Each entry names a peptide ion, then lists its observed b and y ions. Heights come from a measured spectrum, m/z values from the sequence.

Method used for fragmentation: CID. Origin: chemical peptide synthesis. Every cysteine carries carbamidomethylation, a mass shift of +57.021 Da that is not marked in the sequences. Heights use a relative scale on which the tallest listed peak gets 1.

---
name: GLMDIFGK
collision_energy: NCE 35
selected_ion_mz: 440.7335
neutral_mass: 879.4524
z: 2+
data:
- MZ: 147.1128
  relInt: 0.02
  label: "y1"
- MZ: 171.1128
  relInt: 0.18
  label: "b2"
- MZ: 204.1343
  relInt: 0.05
  label: "y2"
- MZ: 290.1605
  relInt: 0.01
  label: "y5²⁺"
- MZ: 302.1533
  relInt: 0.05
  label: "b3"
- MZ: 351.2027
  relInt: 0.07
  label: "y3"
- MZ: 355.6807
  relInt: 0.27
  label: "y6²⁺"
- MZ: 412.2227
  relInt: 0.05
  label: "y7²⁺"
- MZ: 417.1802
  relInt: 0.03
  label: "b4"
- MZ: 464.2867
  relInt: 0.04
  label: "y4"
- MZ: 530.2643
  relInt: 0.06
  label: "b5"
- MZ: 579.3137
  relInt: 0.29
  label: "y5"
- MZ: 677.3327
  relInt: 0.07
  label: "b6"
- MZ: 710.3542
  relInt: 1.00
  label: "y6"
- MZ: 734.3542
  relInt: 0.04
  label: "b7"
- MZ: 823.4382
  relInt: 0.01
  label: "y7"

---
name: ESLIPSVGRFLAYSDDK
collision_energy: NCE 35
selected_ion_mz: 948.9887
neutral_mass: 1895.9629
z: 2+
data:
- MZ: 330.1660
  relInt: 0.07
  label: "b3"
- MZ: 377.1667
  relInt: 0.02
  label: "y3"
- MZ: 443.2500
  relInt: 0.03
  label: "b4"
- MZ: 464.1987
  relInt: 0.12
  label: "y4"
- MZ: 470.2665
  relInt: 0.01
  label: "b9²⁺"
- MZ: 586.2908
  relInt: 0.01
  label: "y10²⁺"
- MZ: 600.3428
  relInt: 0.01
  label: "b11²⁺"
- MZ: 627.2620
  relInt: 0.14
  label: "y5"
- MZ: 627.3348
  relInt: 0.14
  label: "b6"
- MZ: 635.8250
  relInt: 0.01
  label: "y11²⁺"
- MZ: 635.8613
  relInt: 0.01
  label: "b12²⁺"
- MZ: 679.3409
  relInt: 0.01
  label: "y12²⁺"
- MZ: 698.2991
  relInt: 0.13
  label: "y6"
- MZ: 717.3930
  relInt: 0.01
  label: "b13²⁺"
- MZ: 726.4033
  relInt: 0.01
  label: "b7"
- MZ: 727.8674
  relInt: 0.90
  label: "y13²⁺"
- MZ: 783.4247
  relInt: 0.01
  label: "b8"
- MZ: 784.4094
  relInt: 0.16
  label: "y14²⁺"
- MZ: 811.3832
  relInt: 0.05
  label: "y7"
- MZ: 818.4225
  relInt: 0.01
  label: "b15²⁺"
- MZ: 840.9514
  relInt: 0.05
  label: "y15²⁺"
- MZ: 875.9360
  relInt: 0.02
  label: "b16²⁺"
- MZ: 884.4674
  relInt: 0.19
  label: "y16²⁺"
- MZ: 958.4517
  relInt: 0.03
  label: "y8"
- MZ: 1086.5942
  relInt: 0.04
  label: "b10"
- MZ: 1114.5527
  relInt: 0.01
  label: "y9"
- MZ: 1171.5742
  relInt: 0.19
  label: "y10"
- MZ: 1199.6783
  relInt: 0.13
  label: "b11"
- MZ: 1270.6426
  relInt: 0.20
  label: "y11"
- MZ: 1270.7155
  relInt: 0.20
  label: "b12"
- MZ: 1357.6747
  relInt: 0.05
  label: "y12"
- MZ: 1433.7787
  relInt: 0.17
  label: "b13"
- MZ: 1454.7274
  relInt: 1.00
  label: "y13"
- MZ: 1520.8108
  relInt: 0.03
  label: "b14"
- MZ: 1567.8115
  relInt: 0.02
  label: "y14"
- MZ: 1635.8376
  relInt: 0.21
  label: "b15"
- MZ: 1680.8955
  relInt: 0.01
  label: "y15"
- MZ: 1750.8646
  relInt: 0.09
  label: "b16"
- MZ: 1767.9276
  relInt: 0.01
  label: "y16"

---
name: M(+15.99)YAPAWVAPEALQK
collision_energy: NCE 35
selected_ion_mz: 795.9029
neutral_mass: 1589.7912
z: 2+
data:
- MZ: 275.1714
  relInt: 0.01
  label: "y2"
- MZ: 311.1060
  relInt: 0.18
  label: "b2"
- MZ: 382.1431
  relInt: 0.37
  label: "b3"
- MZ: 388.2554
  relInt: 0.01
  label: "y3"
- MZ: 428.2504
  relInt: 0.01
  label: "y8²⁺"
- MZ: 459.2926
  relInt: 0.02
  label: "y4"
- MZ: 479.1959
  relInt: 0.01
  label: "b4"
- MZ: 521.2900
  relInt: 0.01
  label: "y9²⁺"
- MZ: 550.2330
  relInt: 0.05
  label: "b5"
- MZ: 556.8086
  relInt: 0.01
  label: "y10²⁺"
- MZ: 588.3351
  relInt: 0.01
  label: "y5"
- MZ: 605.3350
  relInt: 0.10
  label: "y11²⁺"
- MZ: 640.8535
  relInt: 0.15
  label: "y12²⁺"
- MZ: 685.3879
  relInt: 0.31
  label: "y6"
- MZ: 722.3852
  relInt: 0.01
  label: "y13²⁺"
- MZ: 736.3123
  relInt: 0.15
  label: "b6"
- MZ: 756.4250
  relInt: 0.44
  label: "y7"
- MZ: 835.3807
  relInt: 0.24
  label: "b7"
- MZ: 855.4935
  relInt: 0.27
  label: "y8"
- MZ: 906.4178
  relInt: 0.17
  label: "b8"
- MZ: 1003.4706
  relInt: 0.01
  label: "b9"
- MZ: 1041.5728
  relInt: 0.15
  label: "y9"
- MZ: 1112.6099
  relInt: 0.02
  label: "y10"
- MZ: 1132.5132
  relInt: 0.01
  label: "b10"
- MZ: 1203.5503
  relInt: 0.01
  label: "b11"
- MZ: 1209.6626
  relInt: 1.00
  label: "y11"
- MZ: 1280.6997
  relInt: 0.07
  label: "y12"
- MZ: 1316.6344
  relInt: 0.02
  label: "b12"
- MZ: 1443.7631
  relInt: 0.01
  label: "y13"
- MZ: 1444.6930
  relInt: 0.02
  label: "b13"

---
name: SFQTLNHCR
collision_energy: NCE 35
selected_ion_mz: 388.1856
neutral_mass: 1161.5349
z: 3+
data:
- MZ: 175.1190
  relInt: 0.18
  label: "y1"
- MZ: 235.1077
  relInt: 0.79
  label: "b2"
- MZ: 293.6294
  relInt: 0.19
  label: "y4²⁺"
- MZ: 335.1496
  relInt: 0.05
  label: "y2"
- MZ: 350.1714
  relInt: 0.22
  label: "y5²⁺"
- MZ: 363.1663
  relInt: 0.54
  label: "b3"
- MZ: 414.7036
  relInt: 0.72
  label: "b7²⁺"
- MZ: 464.2140
  relInt: 1.00
  label: "b4"
- MZ: 472.2085
  relInt: 0.05
  label: "y3"
- MZ: 494.7189
  relInt: 0.40
  label: "b8²⁺"
- MZ: 538.2587
  relInt: 0.07
  label: "y8²⁺"
- MZ: 577.2980
  relInt: 0.19
  label: "b5"
- MZ: 586.2515
  relInt: 0.13
  label: "y4"
- MZ: 691.3409
  relInt: 0.05
  label: "b6"
- MZ: 828.3999
  relInt: 0.08
  label: "b7"
- MZ: 928.4418
  relInt: 0.06
  label: "y7"

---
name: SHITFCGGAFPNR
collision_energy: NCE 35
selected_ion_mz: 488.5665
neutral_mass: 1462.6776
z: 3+
data:
- MZ: 145.0846
  relInt: 0.01
  label: "y2²⁺"
- MZ: 175.1190
  relInt: 0.02
  label: "y1"
- MZ: 193.6110
  relInt: 0.06
  label: "y3²⁺"
- MZ: 220.1186
  relInt: 0.01
  label: "b4²⁺"
- MZ: 225.0982
  relInt: 0.01
  label: "b2"
- MZ: 267.1452
  relInt: 0.25
  label: "y4²⁺"
- MZ: 289.1619
  relInt: 0.02
  label: "y2"
- MZ: 293.6528
  relInt: 0.01
  label: "b5²⁺"
- MZ: 302.6637
  relInt: 0.06
  label: "y5²⁺"
- MZ: 331.1745
  relInt: 0.07
  label: "y6²⁺"
- MZ: 338.1823
  relInt: 0.02
  label: "b3"
- MZ: 359.6852
  relInt: 0.10
  label: "y7²⁺"
- MZ: 373.6682
  relInt: 0.19
  label: "b6²⁺"
- MZ: 386.2146
  relInt: 0.97
  label: "y3"
- MZ: 402.1789
  relInt: 0.10
  label: "b7²⁺"
- MZ: 430.6896
  relInt: 0.11
  label: "b8²⁺"
- MZ: 439.7005
  relInt: 0.08
  label: "y8²⁺"
- MZ: 466.2082
  relInt: 0.94
  label: "b9²⁺"
- MZ: 533.2831
  relInt: 0.59
  label: "y4"
- MZ: 539.7424
  relInt: 1.00
  label: "b10²⁺"
- MZ: 563.7585
  relInt: 0.02
  label: "y10²⁺"
- MZ: 586.2984
  relInt: 0.03
  label: "b5"
- MZ: 588.2687
  relInt: 0.02
  label: "b11²⁺"
- MZ: 604.3202
  relInt: 0.11
  label: "y5"
- MZ: 620.3006
  relInt: 0.75
  label: "y11²⁺"
- MZ: 645.2902
  relInt: 0.02
  label: "b12²⁺"
- MZ: 661.3416
  relInt: 0.05
  label: "y6"
- MZ: 718.3631
  relInt: 0.16
  label: "y7"
- MZ: 746.3290
  relInt: 0.06
  label: "b6"
- MZ: 803.3505
  relInt: 0.05
  label: "b7"
- MZ: 860.3719
  relInt: 0.06
  label: "b8"
- MZ: 878.3937
  relInt: 0.01
  label: "y8"
- MZ: 931.4091
  relInt: 0.16
  label: "b9"
- MZ: 1078.4774
  relInt: 0.01
  label: "b10"
- MZ: 1175.5303
  relInt: 0.01
  label: "b11"

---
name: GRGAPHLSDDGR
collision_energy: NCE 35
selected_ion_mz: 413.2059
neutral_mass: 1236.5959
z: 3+
data:
- MZ: 116.5738
  relInt: 0.01
  label: "y2²⁺"
- MZ: 136.0793
  relInt: 0.05
  label: "b3²⁺"
- MZ: 174.0873
  relInt: 0.01
  label: "y3²⁺"
- MZ: 175.1190
  relInt: 0.02
  label: "y1"
- MZ: 214.1299
  relInt: 0.01
  label: "b2"
- MZ: 220.1242
  relInt: 0.03
  label: "b5²⁺"
- MZ: 232.1404
  relInt: 0.55
  label: "y2"
- MZ: 271.1513
  relInt: 0.01
  label: "b3"
- MZ: 275.1168
  relInt: 0.32
  label: "y5²⁺"
- MZ: 288.6537
  relInt: 1.00
  label: "b6²⁺"
- MZ: 331.6588
  relInt: 0.22
  label: "y6²⁺"
- MZ: 342.1884
  relInt: 0.09
  label: "b4"
- MZ: 345.1957
  relInt: 0.50
  label: "b7²⁺"
- MZ: 347.1674
  relInt: 0.13
  label: "y3"
- MZ: 388.7117
  relInt: 0.13
  label: "b8²⁺"
- MZ: 400.1883
  relInt: 0.04
  label: "y7²⁺"
- MZ: 439.2412
  relInt: 0.06
  label: "b5"
- MZ: 446.2252
  relInt: 0.16
  label: "b9²⁺"
- MZ: 448.7147
  relInt: 0.02
  label: "y8²⁺"
- MZ: 462.1943
  relInt: 0.12
  label: "y4"
- MZ: 484.2332
  relInt: 0.01
  label: "y9²⁺"
- MZ: 503.7387
  relInt: 0.57
  label: "b10²⁺"
- MZ: 512.7440
  relInt: 0.04
  label: "y10²⁺"
- MZ: 532.2494
  relInt: 0.05
  label: "b11²⁺"
- MZ: 549.2263
  relInt: 0.70
  label: "y5"
- MZ: 576.3001
  relInt: 0.28
  label: "b6"
- MZ: 662.3104
  relInt: 0.42
  label: "y6"
- MZ: 689.3842
  relInt: 0.01
  label: "b7"
- MZ: 776.4162
  relInt: 0.01
  label: "b8"
- MZ: 799.3693
  relInt: 0.01
  label: "y7"
- MZ: 891.4431
  relInt: 0.01
  label: "b9"
- MZ: 896.4221
  relInt: 0.01
  label: "y8"
- MZ: 1006.4701
  relInt: 0.01
  label: "b10"

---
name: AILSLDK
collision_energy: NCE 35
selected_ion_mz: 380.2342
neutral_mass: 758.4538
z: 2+
data:
- MZ: 185.1284
  relInt: 0.51
  label: "b2"
- MZ: 231.6316
  relInt: 0.01
  label: "y4²⁺"
- MZ: 262.1397
  relInt: 0.02
  label: "y2"
- MZ: 288.1736
  relInt: 0.04
  label: "y5²⁺"
- MZ: 298.2125
  relInt: 0.12
  label: "b3"
- MZ: 344.7156
  relInt: 0.02
  label: "y6²⁺"
- MZ: 375.2238
  relInt: 0.01
  label: "y3"
- MZ: 385.2445
  relInt: 0.01
  label: "b4"
- MZ: 462.2558
  relInt: 0.32
  label: "y4"
- MZ: 498.3286
  relInt: 0.01
  label: "b5"
- MZ: 575.3399
  relInt: 1.00
  label: "y5"
- MZ: 613.3555
  relInt: 0.01
  label: "b6"
- MZ: 688.4240
  relInt: 0.01
  label: "y6"

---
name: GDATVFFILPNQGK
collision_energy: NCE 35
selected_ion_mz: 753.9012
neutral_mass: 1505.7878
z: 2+
data:
- MZ: 244.0928
  relInt: 0.01
  label: "b3"
- MZ: 332.1928
  relInt: 0.02
  label: "y3"
- MZ: 345.1405
  relInt: 0.01
  label: "b4"
- MZ: 385.2320
  relInt: 0.01
  label: "y7²⁺"
- MZ: 444.2089
  relInt: 0.08
  label: "b5"
- MZ: 446.2358
  relInt: 0.03
  label: "y4"
- MZ: 532.3004
  relInt: 0.01
  label: "y9²⁺"
- MZ: 543.2885
  relInt: 1.00
  label: "y5"
- MZ: 581.8346
  relInt: 0.15
  label: "y10²⁺"
- MZ: 591.2773
  relInt: 0.07
  label: "b6"
- MZ: 632.3585
  relInt: 0.01
  label: "y11²⁺"
- MZ: 656.3726
  relInt: 0.54
  label: "y6"
- MZ: 725.3904
  relInt: 0.02
  label: "y13²⁺"
- MZ: 738.3457
  relInt: 0.10
  label: "b7"
- MZ: 769.4567
  relInt: 0.18
  label: "y7"
- MZ: 851.4298
  relInt: 0.25
  label: "b8"
- MZ: 916.5251
  relInt: 0.22
  label: "y8"
- MZ: 964.5139
  relInt: 0.50
  label: "b9"
- MZ: 1061.5667
  relInt: 0.02
  label: "b10"
- MZ: 1063.5935
  relInt: 0.49
  label: "y9"
- MZ: 1162.6619
  relInt: 0.11
  label: "y10"
- MZ: 1175.6095
  relInt: 0.02
  label: "b11"
- MZ: 1263.7096
  relInt: 0.01
  label: "y11"
- MZ: 1303.6681
  relInt: 0.05
  label: "b12"
- MZ: 1334.7467
  relInt: 0.01
  label: "y12"
- MZ: 1360.6896
  relInt: 0.03
  label: "b13"

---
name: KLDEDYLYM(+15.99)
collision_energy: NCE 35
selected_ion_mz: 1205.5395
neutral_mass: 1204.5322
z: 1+
data:
- MZ: 357.2133
  relInt: 0.01
  label: "b3"
- MZ: 442.2006
  relInt: 0.01
  label: "y3"
- MZ: 486.2558
  relInt: 0.03
  label: "b4"
- MZ: 601.2828
  relInt: 0.19
  label: "b5"
- MZ: 605.2640
  relInt: 0.02
  label: "y4"
- MZ: 720.2909
  relInt: 0.01
  label: "y5"
- MZ: 764.3461
  relInt: 0.17
  label: "b6"
- MZ: 849.3335
  relInt: 0.10
  label: "y6"
- MZ: 877.4302
  relInt: 0.55
  label: "b7"
- MZ: 964.3604
  relInt: 0.01
  label: "y7"
- MZ: 1040.4935
  relInt: 1.00
  label: "b8"
- MZ: 1077.4445
  relInt: 0.02
  label: "y8"

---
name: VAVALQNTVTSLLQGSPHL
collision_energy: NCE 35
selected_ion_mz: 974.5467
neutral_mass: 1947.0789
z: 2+
data:
- MZ: 341.2183
  relInt: 0.03
  label: "b4"
- MZ: 366.2136
  relInt: 0.47
  label: "y3"
- MZ: 453.2456
  relInt: 0.25
  label: "y4"
- MZ: 454.3024
  relInt: 0.12
  label: "b5"
- MZ: 476.2665
  relInt: 0.01
  label: "y9²⁺"
- MZ: 510.2671
  relInt: 0.80
  label: "y5"
- MZ: 526.7904
  relInt: 0.03
  label: "y10²⁺"
- MZ: 576.3246
  relInt: 0.02
  label: "y11²⁺"
- MZ: 582.3610
  relInt: 0.09
  label: "b6"
- MZ: 638.3256
  relInt: 0.55
  label: "y6"
- MZ: 696.4039
  relInt: 0.10
  label: "b7"
- MZ: 751.4097
  relInt: 0.74
  label: "y7"
- MZ: 797.4516
  relInt: 0.15
  label: "b8"
- MZ: 804.4412
  relInt: 0.14
  label: "y15²⁺"
- MZ: 839.9598
  relInt: 0.09
  label: "y16²⁺"
- MZ: 864.4938
  relInt: 0.44
  label: "y8"
- MZ: 889.4940
  relInt: 0.13
  label: "y17²⁺"
- MZ: 896.5200
  relInt: 0.45
  label: "b9"
- MZ: 908.9995
  relInt: 0.15
  label: "b18²⁺"
- MZ: 925.0125
  relInt: 0.08
  label: "y18²⁺"
- MZ: 951.5258
  relInt: 0.75
  label: "y9"
- MZ: 997.5677
  relInt: 0.17
  label: "b10"
- MZ: 1052.5735
  relInt: 1.00
  label: "y10"
- MZ: 1084.5997
  relInt: 0.15
  label: "b11"
- MZ: 1151.6418
  relInt: 0.27
  label: "y11"
- MZ: 1197.6837
  relInt: 0.27
  label: "b12"
- MZ: 1252.6896
  relInt: 0.26
  label: "y12"
- MZ: 1310.7678
  relInt: 0.78
  label: "b13"
- MZ: 1366.7325
  relInt: 0.34
  label: "y13"
- MZ: 1438.8264
  relInt: 0.97
  label: "b14"
- MZ: 1494.7911
  relInt: 0.17
  label: "y14"
- MZ: 1495.8479
  relInt: 0.65
  label: "b15"
- MZ: 1582.8799
  relInt: 0.65
  label: "b16"
- MZ: 1607.8751
  relInt: 0.05
  label: "y15"

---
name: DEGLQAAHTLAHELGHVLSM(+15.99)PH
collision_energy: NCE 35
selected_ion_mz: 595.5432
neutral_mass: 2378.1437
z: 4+
data:
- MZ: 244.1021
  relInt: 0.05
  label: "y4²⁺"
- MZ: 245.0768
  relInt: 0.73
  label: "b2"
- MZ: 253.1295
  relInt: 0.23
  label: "y2"
- MZ: 279.4743
  relInt: 0.02
  label: "y7³⁺"
- MZ: 298.4814
  relInt: 0.07
  label: "y8³⁺"
- MZ: 302.0983
  relInt: 0.65
  label: "b3"
- MZ: 336.1761
  relInt: 0.02
  label: "y9³⁺"
- MZ: 350.1783
  relInt: 0.12
  label: "y6²⁺"
- MZ: 379.1903
  relInt: 0.05
  label: "y10³⁺"
- MZ: 400.1649
  relInt: 0.06
  label: "y3"
- MZ: 415.1823
  relInt: 0.25
  label: "b4"
- MZ: 415.5388
  relInt: 0.25
  label: "b12³⁺"
- MZ: 418.7078
  relInt: 0.08
  label: "y7²⁺"
- MZ: 424.8766
  relInt: 0.15
  label: "y11³⁺"
- MZ: 447.2185
  relInt: 0.06
  label: "y8²⁺"
- MZ: 448.5557
  relInt: 0.09
  label: "y12³⁺"
- MZ: 458.5530
  relInt: 0.03
  label: "b13³⁺"
- MZ: 462.2145
  relInt: 0.02
  label: "b9²⁺"
- MZ: 486.2504
  relInt: 0.08
  label: "y13³⁺"
- MZ: 487.1969
  relInt: 0.38
  label: "y4"
- MZ: 496.2477
  relInt: 0.07
  label: "b14³⁺"
- MZ: 503.7606
  relInt: 0.17
  label: "y9²⁺"
- MZ: 515.2548
  relInt: 0.06
  label: "b15³⁺"
- MZ: 543.2409
  relInt: 0.19
  label: "b5"
- MZ: 554.2751
  relInt: 0.11
  label: "b11²⁺"
- MZ: 560.9412
  relInt: 0.72
  label: "b16³⁺"
- MZ: 568.2819
  relInt: 0.49
  label: "y10²⁺"
- MZ: 600.2810
  relInt: 0.28
  label: "y5"
- MZ: 614.2780
  relInt: 0.19
  label: "b6"
- MZ: 622.8046
  relInt: 0.21
  label: "b12²⁺"
- MZ: 631.6586
  relInt: 0.10
  label: "b18³⁺"
- MZ: 636.8113
  relInt: 0.32
  label: "y11²⁺"
- MZ: 655.6635
  relInt: 0.77
  label: "y18³⁺"
- MZ: 660.6693
  relInt: 0.16
  label: "b19³⁺"
- MZ: 672.3299
  relInt: 0.42
  label: "y12²⁺"
- MZ: 685.3151
  relInt: 0.15
  label: "b7"
- MZ: 687.3259
  relInt: 0.31
  label: "b13²⁺"
- MZ: 693.3582
  relInt: 1.00
  label: "y19³⁺"
- MZ: 699.3494
  relInt: 0.29
  label: "y6"
- MZ: 709.6811
  relInt: 0.07
  label: "b20³⁺"
- MZ: 728.8719
  relInt: 0.11
  label: "y13²⁺"
- MZ: 742.0320
  relInt: 0.17
  label: "b21³⁺"
- MZ: 743.8679
  relInt: 0.09
  label: "b14²⁺"
- MZ: 755.3795
  relInt: 0.19
  label: "y21³⁺"
- MZ: 772.3786
  relInt: 0.18
  label: "b15²⁺"
- MZ: 779.3958
  relInt: 0.54
  label: "y14²⁺"
- MZ: 822.3741
  relInt: 0.08
  label: "b8"
- MZ: 836.4083
  relInt: 0.07
  label: "y7"
- MZ: 840.9081
  relInt: 1.00
  label: "b16²⁺"
- MZ: 847.9252
  relInt: 0.24
  label: "y15²⁺"
- MZ: 883.4438
  relInt: 0.11
  label: "y16²⁺"
- MZ: 890.4423
  relInt: 0.10
  label: "b17²⁺"
- MZ: 893.4298
  relInt: 0.06
  label: "y8"
- MZ: 918.9623
  relInt: 0.07
  label: "y17²⁺"
- MZ: 923.4218
  relInt: 0.05
  label: "b9"
- MZ: 982.9916
  relInt: 0.02
  label: "y18²⁺"
- MZ: 990.5003
  relInt: 0.05
  label: "b19²⁺"
- MZ: 1006.5139
  relInt: 0.03
  label: "y9"
- MZ: 1036.5059
  relInt: 0.04
  label: "b10"
- MZ: 1064.0181
  relInt: 0.01
  label: "b20²⁺"
- MZ: 1068.0443
  relInt: 0.01
  label: "y20²⁺"
- MZ: 1107.5430
  relInt: 0.04
  label: "b11"
- MZ: 1112.5444
  relInt: 0.01
  label: "b21²⁺"
- MZ: 1132.5657
  relInt: 0.01
  label: "y21²⁺"
- MZ: 1135.5564
  relInt: 0.01
  label: "y10"
- MZ: 1244.6018
  relInt: 0.01
  label: "b12"
- MZ: 1272.6154
  relInt: 0.01
  label: "y11"
- MZ: 1456.7366
  relInt: 0.01
  label: "y13"
- MZ: 1543.7500
  relInt: 0.01
  label: "b15"